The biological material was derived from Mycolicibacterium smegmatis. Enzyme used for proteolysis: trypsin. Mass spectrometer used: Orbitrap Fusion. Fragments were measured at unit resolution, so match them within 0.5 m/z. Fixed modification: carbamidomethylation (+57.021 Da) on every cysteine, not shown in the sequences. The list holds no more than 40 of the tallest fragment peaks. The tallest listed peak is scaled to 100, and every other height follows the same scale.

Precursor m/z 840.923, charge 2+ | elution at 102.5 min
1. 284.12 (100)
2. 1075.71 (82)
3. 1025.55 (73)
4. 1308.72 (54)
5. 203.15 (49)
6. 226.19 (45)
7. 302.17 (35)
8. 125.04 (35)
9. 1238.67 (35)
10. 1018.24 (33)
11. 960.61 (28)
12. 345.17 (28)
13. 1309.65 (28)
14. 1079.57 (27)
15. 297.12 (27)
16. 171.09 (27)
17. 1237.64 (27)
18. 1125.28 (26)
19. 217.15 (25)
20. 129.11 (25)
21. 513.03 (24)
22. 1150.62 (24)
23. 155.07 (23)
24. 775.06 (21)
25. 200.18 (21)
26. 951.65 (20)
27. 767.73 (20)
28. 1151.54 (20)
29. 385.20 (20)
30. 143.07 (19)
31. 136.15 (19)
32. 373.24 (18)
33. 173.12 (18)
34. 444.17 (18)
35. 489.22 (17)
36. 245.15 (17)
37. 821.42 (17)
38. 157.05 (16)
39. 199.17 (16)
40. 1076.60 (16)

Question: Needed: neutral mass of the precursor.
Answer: From (m/z − 1.00728) × 2 we get 1679.831 Da.

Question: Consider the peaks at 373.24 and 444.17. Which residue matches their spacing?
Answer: The difference is 70.93, which corresponds to alanine (A), residue mass 71.04.

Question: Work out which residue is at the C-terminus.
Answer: Arginine, i.e. R.

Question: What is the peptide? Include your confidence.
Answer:
  FPGAASAEEYWALLR | 99%

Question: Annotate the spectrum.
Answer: 136.15: immonium Y; 157.05: y1-H2O; 217.15: a2; 245.15: b2; 284.12: b3-H2O; 302.17: b3; 345.17: a4; 373.24: b4; 444.17: b5; 767.73: y14^2; 821.42: y6; 1079.57: y8; 1150.62: y9; 1151.54: y9+i; 1237.64: y10; 1308.72: y11; 1309.65: y11+i

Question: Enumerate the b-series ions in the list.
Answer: b2, b3, b4 and b5.

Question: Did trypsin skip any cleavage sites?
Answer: There are none.

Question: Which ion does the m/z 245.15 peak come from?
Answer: The ion observed at m/z 245.15 is b2. It represents the first 2 residues (FP), charge 1+.

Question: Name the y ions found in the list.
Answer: y6, y8, y9, y10, y11 and y14.